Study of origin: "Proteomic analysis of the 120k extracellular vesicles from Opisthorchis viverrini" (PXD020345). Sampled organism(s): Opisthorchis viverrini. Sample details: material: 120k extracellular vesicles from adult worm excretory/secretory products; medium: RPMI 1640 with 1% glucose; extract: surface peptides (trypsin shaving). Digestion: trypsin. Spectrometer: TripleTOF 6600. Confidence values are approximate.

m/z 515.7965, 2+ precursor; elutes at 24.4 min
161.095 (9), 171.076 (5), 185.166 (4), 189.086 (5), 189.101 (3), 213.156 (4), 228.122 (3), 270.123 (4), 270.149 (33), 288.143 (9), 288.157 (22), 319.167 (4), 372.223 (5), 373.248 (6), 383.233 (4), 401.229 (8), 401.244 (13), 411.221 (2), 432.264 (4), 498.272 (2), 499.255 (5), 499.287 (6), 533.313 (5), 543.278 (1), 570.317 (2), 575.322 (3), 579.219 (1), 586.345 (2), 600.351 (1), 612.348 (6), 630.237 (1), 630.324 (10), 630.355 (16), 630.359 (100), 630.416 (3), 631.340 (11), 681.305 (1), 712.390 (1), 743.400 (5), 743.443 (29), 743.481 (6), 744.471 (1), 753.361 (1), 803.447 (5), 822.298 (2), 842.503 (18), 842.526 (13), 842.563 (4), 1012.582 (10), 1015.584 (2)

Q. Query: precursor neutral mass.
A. The calculation (m/z − 1.00728) × 2 returns 1029.578 Da.

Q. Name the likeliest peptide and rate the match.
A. STVLPTIGSR [confident]

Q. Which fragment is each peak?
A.
270.15,b3-18
743.44,y7
288.16,b3
842.50,y8
630.36,y6
401.24,b4
161.10,a2
612.35,y6-18
373.25,a4
189.09,b2
372.22,y7^2
533.31,y5
171.08,b2-18
383.23,b4-18
432.26,y4
319.17,y3